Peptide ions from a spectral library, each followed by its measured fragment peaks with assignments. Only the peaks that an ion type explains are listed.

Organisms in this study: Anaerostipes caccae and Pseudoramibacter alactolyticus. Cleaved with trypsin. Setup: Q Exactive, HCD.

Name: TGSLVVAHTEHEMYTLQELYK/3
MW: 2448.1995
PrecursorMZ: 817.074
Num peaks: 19
215.138 174 internal-TL
228.097 578 b3-H2O
246.108 803 b3
310.176 674 y2
341.181 540 b4-H2O
359.192 343 b4
371.191 252 internal-LQE
458.261 394 b5
552.304 247 y4
631.315 264 b12^2
680.363 390 y5
894.496 443 y7
911.442 273 y14^2
946.945 377 y15^2
996.476 999 y16^2
1057.546 495 y8
1188.610 392 y9
1454.680 382 y11
1684.779 370 y13
Estimated probability: 99%